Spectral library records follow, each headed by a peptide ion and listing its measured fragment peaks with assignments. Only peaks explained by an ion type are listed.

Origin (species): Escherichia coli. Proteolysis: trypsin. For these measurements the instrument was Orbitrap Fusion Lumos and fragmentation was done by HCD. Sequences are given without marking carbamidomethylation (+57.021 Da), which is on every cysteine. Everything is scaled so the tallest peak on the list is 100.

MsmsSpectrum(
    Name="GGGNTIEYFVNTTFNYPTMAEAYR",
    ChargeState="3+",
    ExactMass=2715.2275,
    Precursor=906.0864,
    peak_list={
    175.119: (3, "y1"),
    216.098: (2, "internal NT"),
    262.119: (3, "internal FN"),
    338.183: (2, "y2"),
    369.153: (3, "b5-18"),
    370.137: (2, "b5-17"),
    387.163: (3, "b5"),
    409.221: (4, "y3"),
    469.725: (22, "y8(2+)"),
    482.237: (6, "b6-18"),
    483.221: (3, "b6-17"),
    500.248: (5, "b6"),
    538.264: (4, "y4"),
    551.257: (6, "y9(2+)"),
    609.301: (7, "y5"),
    611.280: (3, "b7-18"),
    612.264: (3, "b7-17"),
    629.291: (4, "b7"),
    681.812: (2, "y11(2+)"),
    740.342: (5, "y6"),
    774.345: (4, "b8-18"),
    775.329: (3, "b8-17"),
    782.861: (2, "y13(2+)"),
    792.354: (5, "b8"),
    839.882: (3, "y14(2+)"),
    840.387: (4, "y14(2+) isotope"),
    841.390: (10, "y7"),
    880.903: (3, "y15-17(2+)"),
    889.418: (4, "y15(2+)"),
    900.087: (7, "prec-18(3+)"),
    900.421: (13, "prec-18(3+) isotope"),
    920.432: (4, "y8-18"),
    921.416: (2, "b9-18"),
    922.397: (3, "b9-17"),
    938.443: (100, "y8"),
    954.443: (2, "y16-17(2+)"),
    962.951: (5, "y16(2+)"),
    1020.481: (2, "b10-18"),
    1021.468: (3, "b10-17"),
    1038.492: (7, "b10"),
    1044.484: (4, "y17(2+)"),
    1101.506: (16, "y9"),
    1109.006: (3, "y18(2+)"),
    1198.523: (2, "y10-17"),
    1215.549: (18, "y10"),
    1336.621: (3, "b13-18"),
    1337.617: (3, "b13-18 isotope"),
    1345.592: (4, "y11-17"),
    1354.631: (2, "b13"),
    1362.619: (11, "y11"),
    1463.667: (4, "y12"),
    1564.712: (2, "y13"),
    1615.742: (4, "b15"),
    1761.786: (3, "b16-17"),
    1778.807: (4, "b16")
}
)
Conf.: 0.99

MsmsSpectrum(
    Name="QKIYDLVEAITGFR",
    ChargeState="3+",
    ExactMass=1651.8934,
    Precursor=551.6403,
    peak_list={
    175.119: (15, "y1"),
    379.210: (50, "y3"),
    430.748: (14, "b7(2+)"),
    462.251: (33, "y4-18"),
    480.258: (92, "y4"),
    486.262: (9, "b8-18(2+)"),
    495.270: (20, "b8(2+)"),
    530.789: (36, "b9(2+)"),
    545.637: (14, "prec-18(3+)"),
    587.331: (13, "b10(2+)"),
    593.342: (64, "y5"),
    629.336: (75, "b11-17(2+)"),
    637.855: (13, "b11(2+)"),
    664.380: (66, "y6"),
    744.395: (15, "b6-17"),
    761.422: (32, "b6"),
    775.413: (12, "y7-18"),
    793.422: (100, "y7"),
    860.491: (16, "b7"),
    1060.571: (21, "b9")
}
)
Conf.: 0.99

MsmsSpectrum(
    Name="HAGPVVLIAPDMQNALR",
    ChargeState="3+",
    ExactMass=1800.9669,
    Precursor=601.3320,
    peak_list={
    157.134: (1, "internal IA-28"),
    175.119: (3, "y1"),
    185.093: (2, "internal PD-28"),
    185.129: (1, "internal IA"),
    213.088: (9, "internal PD"),
    227.176: (2, "internal LI"),
    281.162: (2, "b6(2+)"),
    284.125: (7, "internal APD"),
    288.204: (2, "y2"),
    337.704: (24, "b7(2+)"),
    359.241: (2, "y3"),
    394.246: (32, "b8(2+)"),
    429.765: (18, "b9(2+)"),
    462.248: (4, "b5"),
    472.736: (43, "y8(2+)"),
    473.284: (2, "y4"),
    508.255: (13, "y9(2+)"),
    533.322: (1, "a6"),
    561.316: (29, "b6"),
    564.799: (2, "y10(2+)"),
    595.327: (1, "prec-18(3+)"),
    646.406: (2, "a7"),
    674.401: (54, "b7"),
    732.385: (8, "y6"),
    787.485: (14, "b8"),
    847.412: (7, "y7"),
    858.522: (19, "b9"),
    926.453: (1, "y8-18"),
    944.464: (100, "y8"),
    1015.502: (23, "y9"),
    1070.604: (1, "b11"),
    1128.585: (8, "y10")
}
)
Conf.: 0.99

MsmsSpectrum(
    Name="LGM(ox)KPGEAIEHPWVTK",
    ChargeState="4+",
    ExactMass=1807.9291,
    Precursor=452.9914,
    peak_list={
    171.113: (11, "b2"),
    248.161: (7, "y2"),
    315.685: (47, "y5(2+)"),
    347.230: (5, "y3"),
    383.210: (5, "internal PWV"),
    436.992: (4, "prec-64(4+)"),
    437.241: (6, "prec-64(4+) isotope"),
    448.489: (4, "prec-18(4+)"),
    448.739: (8, "y7(2+)"),
    497.938: (4, "y13(3+)"),
    505.280: (5, "y8(2+)"),
    533.311: (4, "y4"),
    546.951: (14, "y14(3+)"),
    547.285: (23, "y14(3+) isotope"),
    565.958: (100, "y15(3+)"),
    590.297: (6, "b11(2+)"),
    590.800: (7, "b11(2+) isotope"),
    630.364: (17, "y5"),
    673.351: (5, "y12-18(2+)"),
    682.357: (41, "y12(2+)"),
    746.405: (5, "y13(2+)"),
    1042.529: (7, "b10")
}
)
Conf.: 0.99

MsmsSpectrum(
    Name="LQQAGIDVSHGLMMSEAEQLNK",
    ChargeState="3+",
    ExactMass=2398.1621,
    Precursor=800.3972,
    peak_list={
    214.156: (4, "a2"),
    225.124: (20, "b2-17"),
    242.151: (79, "b2"),
    257.125: (3, "internal QQ"),
    261.157: (10, "y2"),
    353.183: (7, "b3-17"),
    370.210: (26, "b3"),
    374.241: (5, "y3"),
    441.247: (11, "b4"),
    502.300: (7, "y4"),
    610.327: (6, "b12(2+)"),
    611.354: (5, "b6"),
    631.344: (7, "y5"),
    675.848: (6, "b13(2+)"),
    702.381: (9, "y6"),
    708.364: (3, "b7-18"),
    720.018: (4, "y20(3+)"),
    741.369: (6, "b14(2+)"),
    744.357: (7, "y13(2+)"),
    762.703: (6, "y21(3+)"),
    787.872: (7, "y14(2+)"),
    794.395: (5, "prec-18(3+)"),
    794.725: (31, "prec-17(3+)"),
    831.425: (6, "y7"),
    837.407: (8, "y15(2+)"),
    894.920: (28, "y16(2+)"),
    918.456: (22, "y8"),
    949.443: (6, "b18(2+)"),
    951.460: (9, "y17(2+)"),
    979.973: (56, "y18(2+)"),
    1015.492: (68, "y19(2+)"),
    1049.497: (15, "y9"),
    1070.019: (9, "b20(2+)"),
    1070.517: (25, "y20-18(2+)"),
    1071.010: (72, "y20-17(2+)"),
    1079.521: (100, "y20(2+)"),
    1135.039: (10, "y21-17(2+)"),
    1180.538: (16, "y10"),
    1350.645: (13, "y12"),
    1487.702: (4, "y13"),
    1574.737: (7, "y14")
}
)
Conf.: 0.99

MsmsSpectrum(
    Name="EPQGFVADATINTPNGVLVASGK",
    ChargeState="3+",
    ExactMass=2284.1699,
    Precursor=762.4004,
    peak_list={
    216.098: (8, "internal ASG"),
    258.109: (24, "internal ADA"),
    291.167: (9, "y3"),
    329.183: (5, "internal TIN"),
    337.152: (14, "b3-18"),
    362.205: (17, "y4"),
    394.173: (15, "b4-18"),
    461.274: (5, "y5"),
    471.276: (41, "y10(2+)"),
    521.800: (10, "y11(2+)"),
    541.242: (28, "b5-18"),
    569.817: (7, "y12-18(2+)"),
    574.358: (9, "y6"),
    640.311: (18, "b6-18"),
    711.349: (6, "b7-18"),
    730.449: (5, "y8"),
    756.397: (38, "prec-18(3+)"),
    756.730: (60, "prec-17(3+)"),
    805.433: (10, "y17-18(2+)"),
    805.934: (12, "y17-18(2+) isotope"),
    844.387: (7, "b8"),
    844.492: (9, "y9"),
    854.969: (15, "y18-18(2+)"),
    915.424: (6, "b9"),
    941.545: (100, "y10"),
    998.461: (23, "b10-18"),
    1016.470: (20, "b10"),
    1042.592: (13, "y11"),
    1129.559: (6, "b11"),
    1138.626: (13, "y12-18"),
    1156.635: (37, "y12"),
    1344.648: (9, "b13")
}
)
Conf.: 0.98